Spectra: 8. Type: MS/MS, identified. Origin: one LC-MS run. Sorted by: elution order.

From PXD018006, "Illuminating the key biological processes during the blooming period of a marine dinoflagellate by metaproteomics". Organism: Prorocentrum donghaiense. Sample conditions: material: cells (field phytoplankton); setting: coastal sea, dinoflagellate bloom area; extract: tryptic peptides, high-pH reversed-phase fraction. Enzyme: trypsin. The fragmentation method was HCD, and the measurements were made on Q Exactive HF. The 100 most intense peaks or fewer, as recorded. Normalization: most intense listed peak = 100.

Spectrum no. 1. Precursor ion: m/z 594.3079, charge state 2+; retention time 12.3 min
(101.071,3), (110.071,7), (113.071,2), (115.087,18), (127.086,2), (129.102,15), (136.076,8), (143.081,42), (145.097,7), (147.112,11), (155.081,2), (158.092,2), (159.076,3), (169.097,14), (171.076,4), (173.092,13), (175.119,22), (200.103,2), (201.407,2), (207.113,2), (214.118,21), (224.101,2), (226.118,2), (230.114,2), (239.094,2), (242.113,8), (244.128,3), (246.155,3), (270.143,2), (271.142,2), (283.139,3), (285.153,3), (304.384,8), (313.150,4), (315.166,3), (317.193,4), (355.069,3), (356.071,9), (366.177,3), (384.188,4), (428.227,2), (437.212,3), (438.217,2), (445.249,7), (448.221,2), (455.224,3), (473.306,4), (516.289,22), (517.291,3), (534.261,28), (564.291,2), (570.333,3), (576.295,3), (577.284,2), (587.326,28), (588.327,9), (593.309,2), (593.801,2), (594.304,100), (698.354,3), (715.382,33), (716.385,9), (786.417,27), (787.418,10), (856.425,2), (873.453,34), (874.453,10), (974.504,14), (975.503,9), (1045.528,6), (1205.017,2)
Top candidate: AAATSAQAAQAAR, confident
Error: -3.5 ppm
Matched intensity: 59%
Precursor neutral mass: 1186.601 Da
Peak labels: 101.071 immonium Q, 115.087 a2, 143.081 b2, 145.097 int(AT-CO), 155.081 int(AT-H2O), 158.092 y1-NH3, 159.076 int(SA), 173.092 int(AT), 175.119 y1, 200.103 int(AQ), 214.118 b3, 226.118 int(AAT-H2O), 244.128 int(AAT), 246.155 y2, 271.142 int(AQA), 315.166 b4, 317.193 y3, 384.188 b5-H2O, 428.227 y4-NH3, 445.249 y4, 455.224 b6-H2O, 516.289 y5, 517.291 y5 13C, 587.326 y6, 588.327 y6 13C, 698.354 y7-NH3, 715.382 y7, 716.385 y7 13C, 786.417 y8, 787.418 y8 13C, 856.425 y9-NH3, 873.453 y9, 874.453 y9 13C, 974.504 y10, 975.503 y10 13C, 1045.528 y11

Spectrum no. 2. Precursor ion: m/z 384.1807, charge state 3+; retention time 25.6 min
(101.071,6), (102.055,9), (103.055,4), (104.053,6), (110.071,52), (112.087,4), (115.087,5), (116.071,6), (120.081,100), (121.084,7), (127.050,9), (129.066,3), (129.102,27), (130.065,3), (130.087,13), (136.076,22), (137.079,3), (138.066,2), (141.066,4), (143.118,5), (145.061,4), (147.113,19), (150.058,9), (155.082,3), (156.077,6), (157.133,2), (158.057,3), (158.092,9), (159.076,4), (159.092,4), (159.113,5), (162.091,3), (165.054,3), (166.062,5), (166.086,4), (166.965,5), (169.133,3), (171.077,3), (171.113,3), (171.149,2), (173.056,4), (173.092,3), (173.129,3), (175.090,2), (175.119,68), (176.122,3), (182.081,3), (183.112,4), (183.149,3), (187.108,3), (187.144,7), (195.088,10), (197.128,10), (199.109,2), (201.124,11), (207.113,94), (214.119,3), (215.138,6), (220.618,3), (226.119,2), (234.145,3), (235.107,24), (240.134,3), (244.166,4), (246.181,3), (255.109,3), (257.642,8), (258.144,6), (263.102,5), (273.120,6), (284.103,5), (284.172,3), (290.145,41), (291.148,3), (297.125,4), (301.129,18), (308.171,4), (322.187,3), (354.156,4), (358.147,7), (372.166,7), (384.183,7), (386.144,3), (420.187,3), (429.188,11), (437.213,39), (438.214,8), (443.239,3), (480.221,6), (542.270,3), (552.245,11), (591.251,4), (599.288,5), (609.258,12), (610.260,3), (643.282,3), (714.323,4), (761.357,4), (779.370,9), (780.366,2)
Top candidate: AYHGLGDFDR, confident
Error: -0.0 ppm
Matched intensity: 67%
Precursor neutral mass: 1149.520 Da
Peak labels: 110.071 immonium H, 112.087 immonium R-NH3, 120.081 immonium F, 121.084 immonium F 13C, 136.076 immonium Y, 137.079 immonium Y 13C, 143.118 int(GL-CO), 145.061 int(GD-CO), 158.092 y1-NH3, 171.113 int(GL), 173.056 int(GD), 175.119 y1, 176.122 y1 13C, 195.088 int(HG), 207.113 a2, 235.107 b2, 263.102 int(DF), 273.120 y2-NH3, 290.145 y2, 291.148 y2 13C, 301.129 int(YH), 308.171 int(HGL), 354.156 b3-H2O, 358.147 int(YHG), 372.166 b3, 384.183 parent 3+, 420.187 y3-NH3, 429.188 b4, 437.213 y3, 438.214 y3 13C, 542.270 b5, 552.245 y4, 591.251 y5-H2O, 599.288 b6, 609.258 y5, 610.260 y5 13C, 714.323 b7, 761.357 y7-H2O, 779.370 y7

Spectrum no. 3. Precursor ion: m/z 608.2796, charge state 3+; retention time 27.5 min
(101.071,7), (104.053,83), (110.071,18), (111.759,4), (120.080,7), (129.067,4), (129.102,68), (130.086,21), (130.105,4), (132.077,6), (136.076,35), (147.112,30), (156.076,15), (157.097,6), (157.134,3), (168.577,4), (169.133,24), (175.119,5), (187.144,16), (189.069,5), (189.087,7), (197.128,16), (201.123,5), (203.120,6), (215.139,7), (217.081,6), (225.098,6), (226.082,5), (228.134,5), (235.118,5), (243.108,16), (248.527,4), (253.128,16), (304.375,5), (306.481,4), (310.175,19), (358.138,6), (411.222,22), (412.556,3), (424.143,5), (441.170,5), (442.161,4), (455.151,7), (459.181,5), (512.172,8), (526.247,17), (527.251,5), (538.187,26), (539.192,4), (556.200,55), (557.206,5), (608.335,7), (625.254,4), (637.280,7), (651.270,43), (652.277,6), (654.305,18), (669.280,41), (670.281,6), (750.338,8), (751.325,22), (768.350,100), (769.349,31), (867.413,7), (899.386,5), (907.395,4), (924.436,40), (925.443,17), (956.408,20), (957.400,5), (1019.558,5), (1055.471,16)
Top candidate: DDSHTIVMGVNQDTYK, confident
Error: -1.8 ppm
Matched intensity: 84%
Precursor neutral mass: 1821.817 Da
Peak labels: 101.071 immonium Q, 104.053 immonium M, 110.071 immonium H, 129.102 y1-H2O, 130.086 y1-NH3, 130.105 y1-H2O 13C, 136.076 immonium Y, 147.112 y1, 157.097 int(GV), 187.144 int(TI-CO), 189.069 int(MG), 189.087 int(DT-CO), 197.128 int(TI-H2O), 215.139 int(TI), 217.081 int(DT), 225.098 int(SH), 243.108 int(NQ), 310.175 y2, 411.222 y3, 441.170 int(DSHT), 455.151 b4, 459.181 int(NQDT), 526.247 y4, 527.251 y4 13C, 538.187 b5-H2O, 539.192 b5-H2O 13C, 556.200 b5, 557.206 b5 13C, 637.280 y5-NH3, 651.270 b6-H2O, 652.277 b6-H2O 13C, 654.305 y5, 669.280 b6, 670.281 b6 13C, 750.338 b7-H2O, 751.325 y6-NH3, 768.350 b7, 769.349 b7 13C, 867.413 y7, 899.386 b8, 924.436 y8, 925.443 y8 13C, 956.408 b9, 1055.471 b10

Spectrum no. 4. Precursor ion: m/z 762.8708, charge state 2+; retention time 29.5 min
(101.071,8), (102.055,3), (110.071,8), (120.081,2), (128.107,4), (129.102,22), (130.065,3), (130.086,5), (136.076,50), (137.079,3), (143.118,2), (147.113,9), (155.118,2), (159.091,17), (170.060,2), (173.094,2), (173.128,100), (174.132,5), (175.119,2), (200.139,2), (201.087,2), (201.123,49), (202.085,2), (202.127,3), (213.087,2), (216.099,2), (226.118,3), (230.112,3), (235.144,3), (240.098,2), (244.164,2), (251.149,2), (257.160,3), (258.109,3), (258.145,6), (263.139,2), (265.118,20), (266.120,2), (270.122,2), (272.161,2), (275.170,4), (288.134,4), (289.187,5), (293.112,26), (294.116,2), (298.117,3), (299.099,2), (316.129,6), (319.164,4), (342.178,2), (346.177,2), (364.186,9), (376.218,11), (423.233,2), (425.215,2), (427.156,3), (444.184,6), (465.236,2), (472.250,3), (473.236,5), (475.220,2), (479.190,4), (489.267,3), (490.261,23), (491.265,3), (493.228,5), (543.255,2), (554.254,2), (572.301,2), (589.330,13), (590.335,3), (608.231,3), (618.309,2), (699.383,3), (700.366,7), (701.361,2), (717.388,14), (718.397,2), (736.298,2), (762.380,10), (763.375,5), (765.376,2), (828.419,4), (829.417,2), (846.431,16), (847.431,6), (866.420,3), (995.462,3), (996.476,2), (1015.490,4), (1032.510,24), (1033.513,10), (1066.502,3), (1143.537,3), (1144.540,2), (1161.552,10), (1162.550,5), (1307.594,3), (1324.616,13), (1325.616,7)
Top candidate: TVYEWEQVNTQK, confident
Error: +0.9 ppm
Matched intensity: 85%
Precursor neutral mass: 1523.727 Da
Peak labels: 101.071 immonium Q, 102.055 immonium E, 129.102 y1-H2O, 130.086 y1-NH3, 136.076 immonium Y, 137.079 immonium Y 13C, 147.113 y1, 159.091 immonium W, 173.128 a2, 174.132 a2 13C, 201.123 b2, 202.127 b2 13C, 216.099 int(NT), 230.112 int(TQ), 235.144 int(VY-CO), 240.098 int(EQ-H2O), 257.160 y2-H2O, 258.109 int(EQ), 258.145 y2-NH3, 263.139 int(VY), 265.118 int(YE-CO), 266.120 int(YE-CO) 13C, 275.170 y2, 288.134 int(EW-CO), 293.112 int(YE), 294.116 int(YE) 13C, 298.117 int(EW-H2O), 316.129 int(EW), 342.178 int(QVN), 346.177 b3-H2O, 364.186 b3, 376.218 y3, 444.184 int(WEQ), 465.236 a4, 472.250 y4-H2O, 473.236 y4-NH3, 475.220 b4-H2O, 479.190 int(YEW), 490.261 y4, 491.265 y4 13C, 493.228 b4, 543.255 int(WEQV), 572.301 y5-NH3, 589.330 y5, 590.335 y5 13C, 608.231 int(YEWE), 699.383 y6-H2O, 700.366 y6-NH3, 717.388 y6, 718.397 y6 13C, 828.419 y7-H2O, 829.417 y7-H2O 13C, 846.431 y7, 847.431 y7 13C, 1015.490 y8-NH3, 1032.510 y8, 1033.513 y8 13C, 1143.537 y9-H2O, 1144.540 y9-H2O 13C, 1161.552 y9, 1162.550 y9 13C, 1307.594 y10-NH3, 1324.616 y10, 1325.616 y10 13C

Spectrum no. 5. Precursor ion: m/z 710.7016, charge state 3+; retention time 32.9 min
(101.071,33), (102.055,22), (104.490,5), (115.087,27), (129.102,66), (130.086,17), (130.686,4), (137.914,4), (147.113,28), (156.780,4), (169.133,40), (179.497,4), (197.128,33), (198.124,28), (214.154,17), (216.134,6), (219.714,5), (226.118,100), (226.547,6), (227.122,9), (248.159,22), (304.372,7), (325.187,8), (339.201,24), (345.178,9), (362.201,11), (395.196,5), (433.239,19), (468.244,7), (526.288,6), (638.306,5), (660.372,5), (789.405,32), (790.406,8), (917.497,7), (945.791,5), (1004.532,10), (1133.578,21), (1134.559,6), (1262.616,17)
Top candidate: VPQLETSIEESKENLANTK, confident
Error: -1.0 ppm
Matched intensity: 84%
Precursor neutral mass: 2129.083 Da
Peak labels: 101.071 immonium Q, 102.055 immonium E, 129.102 y1-H2O, 130.086 y1-NH3, 147.113 y1, 169.133 a2, 197.128 b2, 198.124 int(PQ-CO), 216.134 int(SK), 226.118 int(PQ), 227.122 int(PQ) 13C, 248.159 y2, 325.187 b3, 339.201 int(PQL), 345.178 y3-NH3, 362.201 y3, 433.239 y4, 468.244 int(PQLE), 660.372 y6, 789.405 y7, 790.406 y7 13C, 917.497 y8, 1004.532 y9, 1133.578 y10, 1262.616 y11

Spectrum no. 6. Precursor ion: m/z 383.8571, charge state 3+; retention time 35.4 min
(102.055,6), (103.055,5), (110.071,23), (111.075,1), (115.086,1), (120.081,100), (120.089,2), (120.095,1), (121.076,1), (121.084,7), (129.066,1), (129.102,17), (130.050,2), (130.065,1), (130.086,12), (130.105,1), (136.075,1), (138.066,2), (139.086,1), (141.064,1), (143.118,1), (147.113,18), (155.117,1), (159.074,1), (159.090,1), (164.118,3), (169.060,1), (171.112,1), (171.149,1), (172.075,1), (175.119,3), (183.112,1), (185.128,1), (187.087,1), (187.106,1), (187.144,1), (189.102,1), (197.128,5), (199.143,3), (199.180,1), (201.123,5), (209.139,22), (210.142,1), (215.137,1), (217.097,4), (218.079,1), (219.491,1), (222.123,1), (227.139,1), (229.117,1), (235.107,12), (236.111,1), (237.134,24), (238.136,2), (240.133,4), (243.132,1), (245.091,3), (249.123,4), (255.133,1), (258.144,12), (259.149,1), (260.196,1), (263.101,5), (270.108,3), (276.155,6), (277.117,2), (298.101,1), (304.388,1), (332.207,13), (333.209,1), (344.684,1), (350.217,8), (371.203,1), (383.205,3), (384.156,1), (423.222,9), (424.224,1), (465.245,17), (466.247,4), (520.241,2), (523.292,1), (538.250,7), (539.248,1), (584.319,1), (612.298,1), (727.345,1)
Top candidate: HVLDFDFEK, confident
Error: -0.7 ppm
Matched intensity: 80%
Precursor neutral mass: 1148.549 Da
Peak labels: 102.055 immonium E, 110.071 immonium H, 111.075 immonium H 13C, 120.081 immonium F, 129.102 y1-H2O, 130.086 y1-NH3, 147.113 y1, 201.123 int(LD-CO), 209.139 a2, 210.142 a2 13C, 229.117 int(LD), 235.107 int(DF-CO), 236.111 int(DF-CO) 13C, 237.134 b2, 238.136 b2 13C, 249.123 int(FE-CO), 258.144 y2-H2O, 259.149 y2-H2O 13C, 263.101 int(DF), 276.155 y2, 277.117 int(FE), 332.207 b3-H2O, 333.209 b3-H2O 13C, 350.217 b3, 423.222 y3, 424.224 y3 13C, 465.245 b4, 466.247 b4 13C, 520.241 y4-H2O, 538.250 y4, 539.248 y4 13C, 727.345 b6

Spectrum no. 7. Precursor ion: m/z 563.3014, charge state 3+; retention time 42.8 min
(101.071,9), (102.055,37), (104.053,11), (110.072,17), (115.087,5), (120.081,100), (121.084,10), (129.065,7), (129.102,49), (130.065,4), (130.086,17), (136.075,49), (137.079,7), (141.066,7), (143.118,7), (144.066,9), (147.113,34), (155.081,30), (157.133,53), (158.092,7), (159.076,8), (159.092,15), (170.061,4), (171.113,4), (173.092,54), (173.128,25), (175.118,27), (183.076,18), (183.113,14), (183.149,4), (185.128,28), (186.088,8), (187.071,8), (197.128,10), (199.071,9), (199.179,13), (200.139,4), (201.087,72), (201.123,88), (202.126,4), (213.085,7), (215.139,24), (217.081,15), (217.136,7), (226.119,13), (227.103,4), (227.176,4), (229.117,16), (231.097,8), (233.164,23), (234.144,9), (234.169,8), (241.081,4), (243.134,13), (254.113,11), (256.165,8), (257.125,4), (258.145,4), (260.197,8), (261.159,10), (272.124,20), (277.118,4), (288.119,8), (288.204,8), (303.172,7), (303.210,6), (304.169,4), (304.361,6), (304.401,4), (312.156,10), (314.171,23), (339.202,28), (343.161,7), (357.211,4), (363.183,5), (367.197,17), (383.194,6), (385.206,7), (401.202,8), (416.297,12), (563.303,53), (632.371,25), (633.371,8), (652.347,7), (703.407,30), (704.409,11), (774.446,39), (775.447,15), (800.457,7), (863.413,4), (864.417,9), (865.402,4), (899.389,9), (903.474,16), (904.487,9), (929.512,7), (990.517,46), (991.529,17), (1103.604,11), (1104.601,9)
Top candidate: EAAIAELSEAASELRK, confident
Error: +2.1 ppm
Matched intensity: 43%
Precursor neutral mass: 1686.882 Da
Peak labels: 102.055 a1, 129.102 y1-H2O, 130.086 y1-NH3, 147.113 y1, 173.092 a2, 183.076 b2-H2O, 200.139 y3-NH3 2+, 201.087 b2, 254.113 b3-H2O, 256.165 int(AAI), 272.124 b3, 288.119 int(SEA), 303.210 y2, 314.171 int(IAE), 357.211 a4, 367.197 b4-H2O, 385.206 b4, 401.202 int(AELS), 416.297 y3, 563.303 parent 3+, 632.371 y5, 633.371 y5 13C, 652.347 y12 2+, 703.407 y6, 704.409 y6 13C, 774.446 y7, 775.447 y7 13C, 903.474 y8, 990.517 y9, 991.529 y9 13C, 1103.604 y10, 1104.601 y10 13C

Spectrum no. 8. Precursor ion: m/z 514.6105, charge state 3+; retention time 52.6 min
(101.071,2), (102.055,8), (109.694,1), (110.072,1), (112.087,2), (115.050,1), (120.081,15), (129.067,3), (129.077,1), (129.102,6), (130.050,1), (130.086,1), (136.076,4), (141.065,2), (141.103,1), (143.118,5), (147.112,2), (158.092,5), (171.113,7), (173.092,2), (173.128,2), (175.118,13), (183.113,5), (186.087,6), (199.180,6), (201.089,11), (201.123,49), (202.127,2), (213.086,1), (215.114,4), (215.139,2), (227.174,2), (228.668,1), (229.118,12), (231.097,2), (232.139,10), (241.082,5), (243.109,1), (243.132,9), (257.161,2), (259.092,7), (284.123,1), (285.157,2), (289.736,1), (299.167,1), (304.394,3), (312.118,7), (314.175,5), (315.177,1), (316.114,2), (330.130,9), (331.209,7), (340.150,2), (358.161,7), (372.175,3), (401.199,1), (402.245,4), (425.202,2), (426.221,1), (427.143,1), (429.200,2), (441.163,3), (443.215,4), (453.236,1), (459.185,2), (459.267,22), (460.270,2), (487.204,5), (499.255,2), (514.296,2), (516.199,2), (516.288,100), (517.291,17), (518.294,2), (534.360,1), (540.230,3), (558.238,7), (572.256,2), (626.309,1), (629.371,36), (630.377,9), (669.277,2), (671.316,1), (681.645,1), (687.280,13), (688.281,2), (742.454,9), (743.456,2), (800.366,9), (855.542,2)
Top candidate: DLEEAELLLGGAVGR, confident
Error: -0.0 ppm
Matched intensity: 84%
Precursor neutral mass: 1540.810 Da
Peak labels: 101.071 int(GA-CO), 102.055 immonium E, 112.087 immonium R-NH3, 115.050 int(GG), 129.067 int(GA), 143.118 int(LG-CO), 158.092 y1-NH3, 171.113 int(LG), 173.092 int(EA-CO), 175.118 y1, 186.087 int(GGA), 199.180 int(LL-CO), 201.089 int(EA), 201.123 a2, 202.127 a2 13C, 215.114 y2-NH3, 215.139 int(LE-CO), 227.174 int(LL), 229.118 b2, 231.097 int(EE-CO), 232.139 y2, 241.082 int(EE-H2O), 243.132 int(LE), 259.092 int(EE), 285.157 int(GGAV), 312.118 int(EEA-H2O), 330.130 int(EEA), 331.209 y3, 340.150 b3-H2O, 358.161 b3, 372.175 int(LEE), 402.245 y4, 443.215 int(LEEA), 459.267 y5, 460.270 y5 13C, 487.204 b4, 499.255 y6-NH3, 516.288 y6, 517.291 y6 13C, 518.294 y6 13C2, 540.230 b5-H2O, 558.238 b5, 629.371 y7, 630.377 y7 13C, 669.277 b6-H2O, 687.280 b6, 688.281 b6 13C, 742.454 y8, 743.456 y8 13C, 800.366 b7, 855.542 y9